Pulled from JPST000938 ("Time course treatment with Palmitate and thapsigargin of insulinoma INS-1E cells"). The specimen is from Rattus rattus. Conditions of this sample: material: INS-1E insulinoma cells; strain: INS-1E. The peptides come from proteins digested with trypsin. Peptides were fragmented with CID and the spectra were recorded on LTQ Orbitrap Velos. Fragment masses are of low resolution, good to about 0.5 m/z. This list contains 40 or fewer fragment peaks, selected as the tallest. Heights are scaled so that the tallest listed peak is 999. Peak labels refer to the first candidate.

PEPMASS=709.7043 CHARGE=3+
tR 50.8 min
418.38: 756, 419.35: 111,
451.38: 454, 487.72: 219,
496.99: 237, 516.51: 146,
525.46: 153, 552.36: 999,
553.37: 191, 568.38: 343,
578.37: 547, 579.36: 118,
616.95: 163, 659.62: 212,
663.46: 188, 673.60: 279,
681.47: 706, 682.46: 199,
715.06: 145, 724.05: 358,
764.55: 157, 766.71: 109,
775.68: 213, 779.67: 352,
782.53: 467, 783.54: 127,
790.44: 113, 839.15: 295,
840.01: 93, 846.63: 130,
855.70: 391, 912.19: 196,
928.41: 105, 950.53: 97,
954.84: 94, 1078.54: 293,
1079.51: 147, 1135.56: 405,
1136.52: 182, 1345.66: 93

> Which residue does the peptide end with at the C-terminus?
Lysine, written K.

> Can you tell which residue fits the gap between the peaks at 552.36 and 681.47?
The two peaks differ by 129.11; this matches glutamate (E), residue mass 129.04.

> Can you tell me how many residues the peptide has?
The peptide is 13 residues long.

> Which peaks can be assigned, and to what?
451.38 → y1 +K[iTRAQ8plex]
552.36 → y2 +T
681.47 → y3 +E
782.53 → y4 +T
496.99 → y6++ +PL
525.46 → y7++ +G
775.68 → y11++
855.70 → y12++ +C[Carbamidomethyl]
418.38 → b1 +[iTRAQ8plex]-I
578.37 → b2 +C[Carbamidomethyl]
790.44 → b4 +PD
950.53 → b5 +C[Carbamidomethyl]
1078.54 → b6 +Q
1135.56 → b7 +G
568.38 → b7++
616.95 → b8++ +P
1345.66 → b9 +L
673.60 → b9++
724.05 → b10++ +T
839.15 → b12++ +ET
663.46 → y3-H2O
764.55 → y4-H2O
516.51 → y7-H2O++
846.63 → y12-H2O++
715.06 → b10-H2O++
779.67 → b11-H2O++
419.35 → b1 isotope
553.37 → y2 isotope
579.36 → b2 isotope
682.46 → y3 isotope
783.54 → y4 isotope
1079.51 → b6 isotope
1136.52 → b7 isotope

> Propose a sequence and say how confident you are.
[iTRAQ8plex]-IC[Carbamidomethyl]PDC[Carbamidomethyl]QGPLTETK[iTRAQ8plex]
Reliability: very strong, 99%

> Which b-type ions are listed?
b1, b2, b4, b5, b6, b7, b8, b9, b10 and b12.

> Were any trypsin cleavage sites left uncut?
None.